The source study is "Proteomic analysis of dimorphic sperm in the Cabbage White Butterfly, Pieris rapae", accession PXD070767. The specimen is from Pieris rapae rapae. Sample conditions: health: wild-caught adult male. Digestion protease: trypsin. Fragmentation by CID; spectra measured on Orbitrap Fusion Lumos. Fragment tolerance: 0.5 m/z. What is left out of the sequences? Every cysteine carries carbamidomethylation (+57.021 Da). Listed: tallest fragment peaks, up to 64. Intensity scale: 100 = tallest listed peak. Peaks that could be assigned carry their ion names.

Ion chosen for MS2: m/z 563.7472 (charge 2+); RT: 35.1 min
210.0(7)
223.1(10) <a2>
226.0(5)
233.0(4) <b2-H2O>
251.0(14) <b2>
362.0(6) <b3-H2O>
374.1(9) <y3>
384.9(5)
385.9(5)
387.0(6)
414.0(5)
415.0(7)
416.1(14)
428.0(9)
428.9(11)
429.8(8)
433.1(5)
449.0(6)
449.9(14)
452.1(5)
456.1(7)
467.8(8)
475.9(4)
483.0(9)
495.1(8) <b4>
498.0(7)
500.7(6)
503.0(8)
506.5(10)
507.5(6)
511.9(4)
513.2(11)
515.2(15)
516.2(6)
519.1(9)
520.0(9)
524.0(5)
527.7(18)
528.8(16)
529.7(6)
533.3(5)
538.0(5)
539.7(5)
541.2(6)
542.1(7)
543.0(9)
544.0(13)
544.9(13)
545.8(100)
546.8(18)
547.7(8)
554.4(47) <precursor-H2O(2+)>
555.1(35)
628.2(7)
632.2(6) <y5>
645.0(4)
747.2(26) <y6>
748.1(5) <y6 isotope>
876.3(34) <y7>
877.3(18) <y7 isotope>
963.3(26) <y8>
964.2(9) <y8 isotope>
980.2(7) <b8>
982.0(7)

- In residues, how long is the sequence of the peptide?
  Length: 9 residues.

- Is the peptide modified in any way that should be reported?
  No.

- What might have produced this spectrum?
  YSEDEELNK (confident)

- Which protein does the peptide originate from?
  Heat shock protein 83 (PIBRA_LOCUS12422, A0A9P0XHI3, Pieris brassicae), residues 271 to 279 (other genes whose proteins hold it: 4).

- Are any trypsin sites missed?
  No missed cleavages.

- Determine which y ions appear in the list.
  y3, y5, y6, y7 and y8.